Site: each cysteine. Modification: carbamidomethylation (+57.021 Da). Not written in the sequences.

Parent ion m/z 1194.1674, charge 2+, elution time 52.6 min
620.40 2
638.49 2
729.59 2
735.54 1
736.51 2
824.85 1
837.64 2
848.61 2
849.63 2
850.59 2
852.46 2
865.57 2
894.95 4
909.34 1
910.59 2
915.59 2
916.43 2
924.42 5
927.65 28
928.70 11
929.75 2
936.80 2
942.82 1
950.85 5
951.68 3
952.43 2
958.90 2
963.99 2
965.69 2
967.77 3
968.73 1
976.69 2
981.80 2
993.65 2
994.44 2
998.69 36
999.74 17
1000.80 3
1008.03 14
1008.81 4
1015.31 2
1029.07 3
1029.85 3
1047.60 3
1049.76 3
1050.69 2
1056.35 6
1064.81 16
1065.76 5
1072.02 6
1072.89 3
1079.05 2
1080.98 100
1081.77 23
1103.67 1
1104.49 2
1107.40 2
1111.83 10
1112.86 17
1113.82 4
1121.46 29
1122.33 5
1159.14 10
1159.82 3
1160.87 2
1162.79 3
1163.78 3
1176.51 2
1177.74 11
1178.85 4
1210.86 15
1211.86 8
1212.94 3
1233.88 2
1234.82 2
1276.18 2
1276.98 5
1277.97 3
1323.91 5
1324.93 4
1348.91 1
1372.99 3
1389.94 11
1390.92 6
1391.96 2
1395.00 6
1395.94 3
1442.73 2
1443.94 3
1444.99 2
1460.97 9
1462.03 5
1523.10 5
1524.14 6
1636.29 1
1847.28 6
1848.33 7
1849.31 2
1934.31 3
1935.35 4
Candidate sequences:
* INPESPNIQAIVIAPTRELAIQ (high)
Theoretical neutral mass: 2386.3220 Da; Precursor error: -0.7 ppm; Bond coverage: 12 of 21; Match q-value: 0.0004; Source protein: DEAD-box ATP-dependent RNA helicase CshA (cshA, P96614); Protein positions: 65-86; Protein's organism: Bacillus subtilis; Observed mass: 2386.320 Da; Residues the ladder does not order: I1-N2, P3-E4, P6-I8, P15-T16, R17-I21
Assigned peaks:
mz,ion
729.59,y_6
837.64,a_8
910.59,y_8-17
927.65,y_8
928.70,y_8+i
965.69,a_9
967.77,y_18^2
998.69,y_9
999.74,y_9+i
1047.60,b_10-17
1064.81,b_10 or b_20^2
1080.98,y_20^2
1111.83,y_10
1121.46,b_21^2
1159.82,b_11-18
1177.74,b_11
1178.85,b_11+i
1210.86,y_11
1211.86,y_11+i
1276.98,b_12
1277.97,b_12+i
1323.91,y_12
1324.93,y_12+i
1372.99,b_13-17
1389.94,b_13
1390.92,b_13+i
1395.00,y_13
1395.94,y_13+i
1443.94,b_14-17
1444.99,b_14-17+i
1460.97,b_14
1462.03,b_14+i
1523.10,y_14
1847.28,y_17
1848.33,y_17+i
1934.31,y_18
1935.35,y_18+i

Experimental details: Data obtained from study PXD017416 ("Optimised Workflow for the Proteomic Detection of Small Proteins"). The sample was taken from Bacillus subtilis subsp. subtilis str. 168. Conditions of this sample: strain: 168 trp+; material: cells (intracellular proteins); extract: Lys-C digest; method: LTQ Orbitrap Elite, CID. Fragmentation | CID. MS2 resolution: low (0.5 m/z tolerance).